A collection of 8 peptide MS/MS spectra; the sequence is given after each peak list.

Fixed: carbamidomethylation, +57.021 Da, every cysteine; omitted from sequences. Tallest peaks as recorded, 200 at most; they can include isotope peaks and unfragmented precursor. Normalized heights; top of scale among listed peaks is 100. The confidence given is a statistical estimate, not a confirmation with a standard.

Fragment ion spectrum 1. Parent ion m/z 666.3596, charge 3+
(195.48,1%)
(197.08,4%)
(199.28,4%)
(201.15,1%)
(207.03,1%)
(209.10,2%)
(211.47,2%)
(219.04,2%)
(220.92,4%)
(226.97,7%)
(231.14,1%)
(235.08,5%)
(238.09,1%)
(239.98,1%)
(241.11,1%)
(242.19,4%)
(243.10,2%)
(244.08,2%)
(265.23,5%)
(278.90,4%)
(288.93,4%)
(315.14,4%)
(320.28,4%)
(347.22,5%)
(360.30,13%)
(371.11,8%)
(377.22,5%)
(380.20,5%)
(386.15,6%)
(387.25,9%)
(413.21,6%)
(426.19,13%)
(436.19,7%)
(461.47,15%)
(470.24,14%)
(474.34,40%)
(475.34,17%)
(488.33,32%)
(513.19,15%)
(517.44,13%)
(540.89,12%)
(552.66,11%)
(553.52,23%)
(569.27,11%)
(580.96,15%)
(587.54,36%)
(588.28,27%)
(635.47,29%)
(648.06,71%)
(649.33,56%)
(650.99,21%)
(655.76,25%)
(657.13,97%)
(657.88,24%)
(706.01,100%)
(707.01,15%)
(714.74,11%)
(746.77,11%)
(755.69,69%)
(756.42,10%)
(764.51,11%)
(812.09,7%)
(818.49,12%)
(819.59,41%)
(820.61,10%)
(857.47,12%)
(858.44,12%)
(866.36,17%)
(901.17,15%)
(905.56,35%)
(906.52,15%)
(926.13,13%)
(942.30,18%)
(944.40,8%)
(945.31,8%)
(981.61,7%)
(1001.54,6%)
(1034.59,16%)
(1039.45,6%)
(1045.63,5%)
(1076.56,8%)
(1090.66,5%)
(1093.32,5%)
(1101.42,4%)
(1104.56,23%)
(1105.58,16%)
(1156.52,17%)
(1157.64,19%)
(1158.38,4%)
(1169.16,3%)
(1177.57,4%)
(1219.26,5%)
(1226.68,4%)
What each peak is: 197.08 = b2+, 360.30 = b3+, 371.11 = y3+, 461.47 = y8++, 470.24 = y4+ or b4-H2O+, 488.33 = b4+, 569.27 = y5+ or b5-H2O+, 587.54 = b5+, 655.76 = y12++, 657.88 = b12++, 706.01 = y13++, 714.74 = b13++, 755.69 = y14++, 764.51 = b14++, 819.59 = y15++, 901.17 = y16++, 1001.54 = b9-H2O+, 1076.56 = b10+
Proposed peptide: (+26.02)-IGYQVTAM(+15.99)IGHTNVVVPR
Probability: 0.85
Share of listed intensity explained: 33%

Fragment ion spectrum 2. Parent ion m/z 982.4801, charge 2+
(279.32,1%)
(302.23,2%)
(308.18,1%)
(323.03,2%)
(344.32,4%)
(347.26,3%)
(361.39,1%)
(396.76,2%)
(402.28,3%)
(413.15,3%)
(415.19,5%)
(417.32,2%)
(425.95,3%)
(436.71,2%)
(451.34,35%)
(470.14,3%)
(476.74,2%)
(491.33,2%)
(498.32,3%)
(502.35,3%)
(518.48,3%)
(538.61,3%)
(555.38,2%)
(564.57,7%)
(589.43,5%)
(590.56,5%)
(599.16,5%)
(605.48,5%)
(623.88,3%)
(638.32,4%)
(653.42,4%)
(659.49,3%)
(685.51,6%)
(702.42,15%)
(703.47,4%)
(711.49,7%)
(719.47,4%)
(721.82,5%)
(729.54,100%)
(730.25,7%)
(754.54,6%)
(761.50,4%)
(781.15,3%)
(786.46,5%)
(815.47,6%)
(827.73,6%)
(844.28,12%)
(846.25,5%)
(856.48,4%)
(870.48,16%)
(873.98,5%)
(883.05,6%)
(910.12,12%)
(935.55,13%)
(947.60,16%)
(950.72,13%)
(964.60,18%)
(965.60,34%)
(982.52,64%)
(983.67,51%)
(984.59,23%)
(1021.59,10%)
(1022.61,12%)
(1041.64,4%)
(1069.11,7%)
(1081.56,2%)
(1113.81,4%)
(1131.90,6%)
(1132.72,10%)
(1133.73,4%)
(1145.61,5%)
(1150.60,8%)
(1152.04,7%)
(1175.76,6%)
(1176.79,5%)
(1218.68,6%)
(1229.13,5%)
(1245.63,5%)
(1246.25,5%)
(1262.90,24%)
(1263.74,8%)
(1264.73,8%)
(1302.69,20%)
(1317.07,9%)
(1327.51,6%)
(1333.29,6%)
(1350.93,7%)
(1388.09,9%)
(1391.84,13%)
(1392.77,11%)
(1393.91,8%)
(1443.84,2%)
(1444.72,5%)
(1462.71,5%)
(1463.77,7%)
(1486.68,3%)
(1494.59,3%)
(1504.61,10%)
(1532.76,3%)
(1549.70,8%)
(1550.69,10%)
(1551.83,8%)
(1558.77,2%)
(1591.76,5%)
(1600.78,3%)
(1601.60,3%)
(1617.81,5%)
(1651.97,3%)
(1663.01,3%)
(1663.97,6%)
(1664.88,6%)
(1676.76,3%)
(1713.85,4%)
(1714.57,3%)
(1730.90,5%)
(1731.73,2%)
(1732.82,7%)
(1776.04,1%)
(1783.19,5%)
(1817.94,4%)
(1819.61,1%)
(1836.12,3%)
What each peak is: 302.23 = b2+, 347.26 = y3+, 415.19 = b3+, 502.35 = b4+, 555.38 = b5-H2O+, 589.43 = y5+, 685.51 = b6-NH3+, 702.42 = b6+, 703.47 = b6+ isotope, 815.47 = b7+, 1021.59 = y9+, 1132.72 = y10-NH3+, 1133.73 = y10-NH3+ isotope, 1145.61 = b10+, 1245.63 = y11-NH3+, 1262.90 = y11+, 1263.74 = y11+ isotope, 1391.84 = y12+, 1392.77 = y12+ isotope, 1444.72 = y13-H2O+, 1462.71 = y13+, 1486.68 = b13-H2O+, 1504.61 = b13+, 1532.76 = y14-NH3+, 1549.70 = y14+, 1600.78 = b14-NH3+, 1601.60 = b14-NH3+ isotope, 1617.81 = b14+, 1663.01 = y15+, 1713.85 = b15-NH3+, 1730.90 = b15+, 1731.73 = b15+ isotope, 1817.94 = b16+
Proposed peptide: (+26.02)-M(+15.99)QLSAELQSDTEEILSK
Probability: 0.90
Share of listed intensity explained: 21%

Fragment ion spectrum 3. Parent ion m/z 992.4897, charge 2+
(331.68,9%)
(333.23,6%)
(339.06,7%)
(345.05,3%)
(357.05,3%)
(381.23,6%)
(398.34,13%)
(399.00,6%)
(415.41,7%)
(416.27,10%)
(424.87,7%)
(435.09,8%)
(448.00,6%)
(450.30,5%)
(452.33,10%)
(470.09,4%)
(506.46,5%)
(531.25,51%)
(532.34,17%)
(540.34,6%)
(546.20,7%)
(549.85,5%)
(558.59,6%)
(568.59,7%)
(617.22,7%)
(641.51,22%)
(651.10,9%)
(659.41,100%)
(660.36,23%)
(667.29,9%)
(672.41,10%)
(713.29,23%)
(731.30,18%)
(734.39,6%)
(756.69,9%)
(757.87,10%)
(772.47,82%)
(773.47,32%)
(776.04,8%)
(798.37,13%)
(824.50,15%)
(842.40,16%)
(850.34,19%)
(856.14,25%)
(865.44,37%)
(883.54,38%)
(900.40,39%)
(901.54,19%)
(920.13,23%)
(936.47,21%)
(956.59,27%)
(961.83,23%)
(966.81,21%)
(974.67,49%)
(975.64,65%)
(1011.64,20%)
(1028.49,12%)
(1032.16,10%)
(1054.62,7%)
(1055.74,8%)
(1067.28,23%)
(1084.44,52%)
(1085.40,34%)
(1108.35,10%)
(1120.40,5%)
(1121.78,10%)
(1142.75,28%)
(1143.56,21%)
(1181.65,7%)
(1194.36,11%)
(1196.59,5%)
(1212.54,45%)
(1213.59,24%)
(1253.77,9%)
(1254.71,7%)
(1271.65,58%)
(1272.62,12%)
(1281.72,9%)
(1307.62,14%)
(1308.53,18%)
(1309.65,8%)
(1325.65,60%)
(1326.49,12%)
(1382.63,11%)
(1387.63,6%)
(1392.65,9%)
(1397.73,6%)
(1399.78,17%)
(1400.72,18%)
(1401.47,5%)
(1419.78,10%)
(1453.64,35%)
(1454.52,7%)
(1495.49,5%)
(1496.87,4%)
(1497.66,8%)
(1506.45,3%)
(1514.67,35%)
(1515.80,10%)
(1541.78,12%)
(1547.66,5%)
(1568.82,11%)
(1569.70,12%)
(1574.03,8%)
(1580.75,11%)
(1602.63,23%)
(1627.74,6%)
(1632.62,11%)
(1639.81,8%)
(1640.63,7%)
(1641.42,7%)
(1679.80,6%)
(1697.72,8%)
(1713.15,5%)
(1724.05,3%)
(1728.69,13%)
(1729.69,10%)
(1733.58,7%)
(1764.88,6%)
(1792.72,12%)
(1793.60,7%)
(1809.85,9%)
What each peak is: 339.06 = b3-H2O+, 357.05 = b3+, 398.34 = y3-H2O+, 416.27 = y3+, 452.33 = b4-H2O+, 531.25 = y4+, 532.34 = y4+ isotope, 659.41 = y5+, 660.36 = y5+ isotope, 713.29 = b6+, 757.87 = y12++, 772.47 = y6+, 773.47 = y6+ isotope, 842.40 = b7+, 900.40 = y7+, 901.54 = y7+ isotope, 1028.49 = y8+, 1084.44 = b9+, 1085.40 = b9+ isotope, 1212.54 = b10+, 1213.59 = b10+ isotope, 1271.65 = y10+, 1272.62 = y10+ isotope, 1307.62 = b11-H2O+, 1308.53 = b11-NH3+, 1309.65 = b11-NH3+ isotope, 1325.65 = b11+, 1326.49 = b11+ isotope, 1382.63 = y11-NH3+, 1399.78 = y11+, 1400.72 = y11+ isotope, 1453.64 = b12+, 1454.52 = b12+ isotope, 1497.66 = y12-NH3+, 1514.67 = y12+, 1515.80 = y12+ isotope, 1568.82 = b13+, 1569.70 = b13+ isotope, 1627.74 = y13+, 1679.80 = b14-NH3+, 1809.85 = b15+
Proposed peptide: (+26.02)-TQTLDQENQQLQDQLR
Probability: 0.85
Share of listed intensity explained: 50%

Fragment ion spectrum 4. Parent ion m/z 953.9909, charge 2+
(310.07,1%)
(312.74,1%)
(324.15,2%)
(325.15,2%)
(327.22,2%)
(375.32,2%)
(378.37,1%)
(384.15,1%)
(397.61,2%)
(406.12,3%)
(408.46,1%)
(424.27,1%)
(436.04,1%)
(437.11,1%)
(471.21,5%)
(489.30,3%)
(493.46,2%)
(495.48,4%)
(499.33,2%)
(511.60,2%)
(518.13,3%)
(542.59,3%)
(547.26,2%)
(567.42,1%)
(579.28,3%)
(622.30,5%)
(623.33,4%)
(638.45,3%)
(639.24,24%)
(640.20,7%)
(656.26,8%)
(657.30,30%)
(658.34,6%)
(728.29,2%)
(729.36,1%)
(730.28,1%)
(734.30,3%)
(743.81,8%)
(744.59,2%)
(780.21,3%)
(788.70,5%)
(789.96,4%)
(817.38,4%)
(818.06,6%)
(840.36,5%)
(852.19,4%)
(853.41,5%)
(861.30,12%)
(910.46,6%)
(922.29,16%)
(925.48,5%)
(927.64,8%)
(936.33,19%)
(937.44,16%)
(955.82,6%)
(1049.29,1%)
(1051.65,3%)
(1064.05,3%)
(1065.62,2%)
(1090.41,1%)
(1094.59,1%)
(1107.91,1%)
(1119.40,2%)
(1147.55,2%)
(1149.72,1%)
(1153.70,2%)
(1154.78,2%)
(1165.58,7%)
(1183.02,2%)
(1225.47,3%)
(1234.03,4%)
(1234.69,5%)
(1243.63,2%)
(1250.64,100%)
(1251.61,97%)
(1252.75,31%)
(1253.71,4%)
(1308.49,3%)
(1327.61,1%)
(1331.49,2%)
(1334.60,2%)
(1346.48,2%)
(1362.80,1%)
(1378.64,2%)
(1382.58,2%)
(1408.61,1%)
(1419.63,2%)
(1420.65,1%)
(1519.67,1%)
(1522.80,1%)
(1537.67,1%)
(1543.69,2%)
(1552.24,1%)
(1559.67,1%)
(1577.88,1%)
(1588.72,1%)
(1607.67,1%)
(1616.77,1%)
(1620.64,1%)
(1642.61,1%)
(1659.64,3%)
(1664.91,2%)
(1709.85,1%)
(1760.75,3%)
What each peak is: 471.21 = y4-NH3+, 638.45 = y6-H2O+, 639.24 = b7-H2O+, 656.26 = y6+, 657.30 = b7+, 658.34 = b7+ isotope, 817.38 = y16++, 861.30 = y17++, 925.48 = y9-H2O+, 1153.70 = y11+, 1154.78 = y11+ isotope, 1234.69 = b13-NH3+, 1250.64 = y12+, 1378.64 = y13+, 1760.75 = b18+
Proposed peptide: ADSGPTQPPLSLSPAPE(+14.02)TK
Probability: 0.85
Formula: C83H135N21O30; Share of listed intensity explained: 36%

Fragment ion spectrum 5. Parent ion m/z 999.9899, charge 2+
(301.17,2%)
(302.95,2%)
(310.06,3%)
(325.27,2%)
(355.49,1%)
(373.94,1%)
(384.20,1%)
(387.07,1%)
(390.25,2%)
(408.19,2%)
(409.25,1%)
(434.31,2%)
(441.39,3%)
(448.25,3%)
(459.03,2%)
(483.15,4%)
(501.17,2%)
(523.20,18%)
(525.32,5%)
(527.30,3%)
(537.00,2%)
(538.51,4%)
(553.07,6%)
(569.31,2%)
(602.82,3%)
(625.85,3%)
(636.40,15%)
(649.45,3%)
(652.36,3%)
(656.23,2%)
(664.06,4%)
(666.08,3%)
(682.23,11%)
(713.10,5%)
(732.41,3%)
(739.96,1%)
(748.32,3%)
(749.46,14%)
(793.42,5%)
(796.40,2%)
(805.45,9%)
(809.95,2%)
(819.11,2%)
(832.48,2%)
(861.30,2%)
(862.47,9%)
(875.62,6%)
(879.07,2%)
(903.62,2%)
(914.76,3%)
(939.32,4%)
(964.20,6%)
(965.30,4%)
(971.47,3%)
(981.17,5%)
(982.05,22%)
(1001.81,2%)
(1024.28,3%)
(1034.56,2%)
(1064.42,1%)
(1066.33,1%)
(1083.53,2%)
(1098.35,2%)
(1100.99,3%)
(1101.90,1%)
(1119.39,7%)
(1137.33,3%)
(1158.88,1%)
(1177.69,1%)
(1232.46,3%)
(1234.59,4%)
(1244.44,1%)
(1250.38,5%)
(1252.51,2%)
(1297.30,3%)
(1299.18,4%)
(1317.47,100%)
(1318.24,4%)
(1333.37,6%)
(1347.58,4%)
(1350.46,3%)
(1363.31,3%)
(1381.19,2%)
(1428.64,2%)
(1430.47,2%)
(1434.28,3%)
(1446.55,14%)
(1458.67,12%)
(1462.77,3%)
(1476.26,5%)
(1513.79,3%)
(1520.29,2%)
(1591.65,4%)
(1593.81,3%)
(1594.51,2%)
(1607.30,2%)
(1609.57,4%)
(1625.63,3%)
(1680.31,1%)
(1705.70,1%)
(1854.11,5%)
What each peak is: 301.17 = b2-H2O+, 408.19 = y3+, 523.20 = y4+, 553.07 = b4+, 636.40 = y5+, 664.06 = b5-H2O+, 682.23 = b5+, 749.46 = y6+, 805.45 = y14++, 862.47 = y7+, 1034.56 = y9+, 1066.33 = b9+, 1119.39 = b10-H2O+, 1137.33 = b10+, 1232.46 = b11-H2O+, 1250.38 = b11+, 1317.47 = y12+, 1428.64 = y13-H2O+, 1446.55 = y13+, 1458.67 = b13-H2O+, 1609.57 = y14+, 1705.70 = b15+
Proposed peptide: (+42.01)-LYAYEPADTALLLDNM(+15.99)K
Probability: 0.85
Formula: C90H139N19O30S; Share of listed intensity explained: 51%

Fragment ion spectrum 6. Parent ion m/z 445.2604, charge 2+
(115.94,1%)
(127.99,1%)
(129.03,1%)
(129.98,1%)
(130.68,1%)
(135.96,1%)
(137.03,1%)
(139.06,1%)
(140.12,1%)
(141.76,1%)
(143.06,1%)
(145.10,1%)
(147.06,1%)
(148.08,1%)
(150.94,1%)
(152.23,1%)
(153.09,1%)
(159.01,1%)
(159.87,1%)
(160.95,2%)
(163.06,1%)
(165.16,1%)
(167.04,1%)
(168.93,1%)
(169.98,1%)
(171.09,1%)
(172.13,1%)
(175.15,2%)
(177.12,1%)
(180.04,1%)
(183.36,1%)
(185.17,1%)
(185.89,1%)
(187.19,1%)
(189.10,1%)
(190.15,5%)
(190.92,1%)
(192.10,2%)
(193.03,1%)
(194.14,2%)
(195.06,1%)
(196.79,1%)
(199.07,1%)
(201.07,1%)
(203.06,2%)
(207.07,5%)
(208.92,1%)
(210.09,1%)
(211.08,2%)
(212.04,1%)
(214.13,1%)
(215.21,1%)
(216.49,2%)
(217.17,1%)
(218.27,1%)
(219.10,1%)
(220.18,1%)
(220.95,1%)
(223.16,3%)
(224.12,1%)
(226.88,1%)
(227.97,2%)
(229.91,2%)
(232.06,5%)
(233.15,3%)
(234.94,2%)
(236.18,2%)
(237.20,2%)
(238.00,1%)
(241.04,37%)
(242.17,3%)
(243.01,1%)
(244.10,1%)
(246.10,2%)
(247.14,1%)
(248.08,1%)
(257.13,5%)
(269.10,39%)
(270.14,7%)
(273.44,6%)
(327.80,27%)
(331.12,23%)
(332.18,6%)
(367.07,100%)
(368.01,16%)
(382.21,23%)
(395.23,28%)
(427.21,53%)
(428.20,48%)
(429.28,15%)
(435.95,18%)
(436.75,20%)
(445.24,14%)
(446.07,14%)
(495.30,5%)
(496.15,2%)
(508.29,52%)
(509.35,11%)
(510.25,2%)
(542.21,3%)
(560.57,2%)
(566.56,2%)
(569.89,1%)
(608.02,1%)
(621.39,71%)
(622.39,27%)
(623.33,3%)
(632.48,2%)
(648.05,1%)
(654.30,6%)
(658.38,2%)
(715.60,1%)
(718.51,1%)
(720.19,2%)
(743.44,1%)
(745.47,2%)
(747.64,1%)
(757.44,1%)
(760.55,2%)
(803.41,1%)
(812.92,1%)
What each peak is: 175.15 = y1+, 232.06 = y2+, 241.04 = a2+, 269.10 = b2+, 382.21 = b3+, 395.23 = y3+, 495.30 = b4+, 496.15 = b4+ isotope, 508.29 = y4+, 509.35 = y4+ isotope, 621.39 = y5+, 622.39 = y5+ isotope, 658.38 = b5+
Proposed peptide: (+26.02)-ELLLYGR
Probability: 0.85
Share of listed intensity explained: 39%

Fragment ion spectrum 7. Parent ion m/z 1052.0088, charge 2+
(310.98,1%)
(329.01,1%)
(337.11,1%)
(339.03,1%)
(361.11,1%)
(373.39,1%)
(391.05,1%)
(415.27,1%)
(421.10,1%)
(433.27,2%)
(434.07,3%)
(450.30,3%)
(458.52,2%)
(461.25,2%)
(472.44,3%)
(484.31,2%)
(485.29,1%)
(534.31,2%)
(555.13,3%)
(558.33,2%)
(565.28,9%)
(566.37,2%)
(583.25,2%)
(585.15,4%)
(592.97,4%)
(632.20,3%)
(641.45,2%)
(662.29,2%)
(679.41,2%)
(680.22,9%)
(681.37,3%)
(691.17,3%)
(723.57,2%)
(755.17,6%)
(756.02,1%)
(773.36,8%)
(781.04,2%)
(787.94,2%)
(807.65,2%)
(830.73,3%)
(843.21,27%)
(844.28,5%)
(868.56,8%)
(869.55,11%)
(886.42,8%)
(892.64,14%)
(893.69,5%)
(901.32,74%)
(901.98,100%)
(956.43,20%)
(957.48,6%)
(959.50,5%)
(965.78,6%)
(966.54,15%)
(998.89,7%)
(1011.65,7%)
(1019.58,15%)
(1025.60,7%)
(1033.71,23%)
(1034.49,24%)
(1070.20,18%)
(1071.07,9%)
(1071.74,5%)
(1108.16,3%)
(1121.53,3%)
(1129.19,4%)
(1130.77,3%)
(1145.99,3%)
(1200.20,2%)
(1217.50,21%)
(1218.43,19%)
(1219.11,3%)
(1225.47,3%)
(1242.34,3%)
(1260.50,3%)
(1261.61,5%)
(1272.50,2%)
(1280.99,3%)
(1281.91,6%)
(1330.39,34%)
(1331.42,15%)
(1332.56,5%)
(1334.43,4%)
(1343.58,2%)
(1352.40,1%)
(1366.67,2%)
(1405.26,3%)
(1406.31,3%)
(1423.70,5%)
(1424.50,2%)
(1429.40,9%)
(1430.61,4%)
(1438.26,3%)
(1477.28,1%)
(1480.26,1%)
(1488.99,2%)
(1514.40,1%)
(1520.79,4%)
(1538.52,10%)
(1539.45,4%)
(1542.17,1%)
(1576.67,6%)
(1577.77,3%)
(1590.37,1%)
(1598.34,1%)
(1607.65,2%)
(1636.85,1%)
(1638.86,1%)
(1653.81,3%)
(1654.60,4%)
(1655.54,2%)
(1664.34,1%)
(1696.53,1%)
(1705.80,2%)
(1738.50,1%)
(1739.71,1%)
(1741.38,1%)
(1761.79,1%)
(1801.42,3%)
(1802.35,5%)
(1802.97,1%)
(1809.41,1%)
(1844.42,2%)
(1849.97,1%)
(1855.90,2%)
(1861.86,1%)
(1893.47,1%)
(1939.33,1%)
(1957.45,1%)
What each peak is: 450.30 = y3+, 565.28 = y4+, 566.37 = y4+ isotope, 680.22 = y5+, 681.37 = y5+ isotope, 755.17 = b7-H2O+, 756.02 = b7-H2O+ isotope, 773.36 = b7+, 843.21 = y6+, 844.28 = y6+ isotope, 886.42 = b8+, 892.64 = y14-H2O++, 901.32 = y14++, 956.43 = y7+, 957.48 = y7+ isotope, 1033.71 = b9+, 1070.20 = y8+, 1071.07 = y8+ isotope, 1217.50 = y9+, 1218.43 = y9+ isotope, 1260.50 = b11+, 1330.39 = y10+, 1331.42 = y10+ isotope, 1423.70 = b12+, 1429.40 = y11+, 1520.79 = b13-H2O+, 1538.52 = b13+, 1539.45 = b13+ isotope, 1576.67 = y12+, 1577.77 = y12+ isotope, 1653.81 = b14+
Proposed peptide: ATEPQM(+15.99)VLFNLYDDW(+3.99)LK
Probability: 0.85
Formula: C96H143N21O30S; Share of listed intensity explained: 49%

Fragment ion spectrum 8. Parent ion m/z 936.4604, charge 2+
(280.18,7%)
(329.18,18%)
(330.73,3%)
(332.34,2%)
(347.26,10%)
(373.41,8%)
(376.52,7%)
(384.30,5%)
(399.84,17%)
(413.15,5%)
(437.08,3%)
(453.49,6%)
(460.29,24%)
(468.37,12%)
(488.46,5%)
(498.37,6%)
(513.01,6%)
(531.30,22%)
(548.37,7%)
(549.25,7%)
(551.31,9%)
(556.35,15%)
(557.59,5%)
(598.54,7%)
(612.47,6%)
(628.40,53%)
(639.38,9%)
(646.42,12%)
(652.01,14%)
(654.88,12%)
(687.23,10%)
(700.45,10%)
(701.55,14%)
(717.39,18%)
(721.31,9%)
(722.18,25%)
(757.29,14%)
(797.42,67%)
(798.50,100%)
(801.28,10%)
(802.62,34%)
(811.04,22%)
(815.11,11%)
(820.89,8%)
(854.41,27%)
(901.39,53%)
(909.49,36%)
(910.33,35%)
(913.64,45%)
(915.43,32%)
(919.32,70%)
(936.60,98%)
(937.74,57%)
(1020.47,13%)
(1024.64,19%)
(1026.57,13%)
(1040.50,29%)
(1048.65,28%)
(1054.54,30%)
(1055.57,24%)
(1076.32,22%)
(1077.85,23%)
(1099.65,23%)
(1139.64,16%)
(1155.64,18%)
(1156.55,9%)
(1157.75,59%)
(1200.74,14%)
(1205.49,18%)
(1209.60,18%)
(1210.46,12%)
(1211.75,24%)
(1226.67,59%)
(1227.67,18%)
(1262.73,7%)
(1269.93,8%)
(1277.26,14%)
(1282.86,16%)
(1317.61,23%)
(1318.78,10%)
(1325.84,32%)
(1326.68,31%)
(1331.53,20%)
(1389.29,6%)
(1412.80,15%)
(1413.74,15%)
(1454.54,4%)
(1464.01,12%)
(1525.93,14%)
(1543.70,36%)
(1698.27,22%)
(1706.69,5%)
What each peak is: 329.18 = b2-H2O+ or y3+, 347.26 = b2+, 460.29 = b3+, 628.40 = b5-H2O+, 646.42 = b5+, 700.45 = y6+, 717.39 = b6+, 797.42 = y7+, 1054.54 = y9+, 1055.57 = y9+ isotope, 1155.64 = y10+, 1156.55 = y10+ isotope, 1209.60 = y11-NH3+, 1210.46 = y11-NH3+ isotope, 1226.67 = y11+, 1227.67 = y11+ isotope, 1325.84 = y12+, 1326.68 = y12+ isotope, 1412.80 = y13+, 1413.74 = y13+ isotope, 1525.93 = y14+, 1543.70 = b13+
Proposed peptide: W(+31.99)QLSVATEQPELEGPR
Probability: 0.85
Formula: C81H126N22O29; Share of listed intensity explained: 28%

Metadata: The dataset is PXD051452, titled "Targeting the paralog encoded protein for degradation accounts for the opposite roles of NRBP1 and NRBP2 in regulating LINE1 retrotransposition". The sample was sourced from Homo sapiens. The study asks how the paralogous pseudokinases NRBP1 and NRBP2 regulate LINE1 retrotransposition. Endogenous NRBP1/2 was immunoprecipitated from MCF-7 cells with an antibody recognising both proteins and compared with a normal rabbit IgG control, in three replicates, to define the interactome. Peptides were produced with trypsin as the protease. Low-resolution MS/MS; allow 0.5 m/z on fragment masses.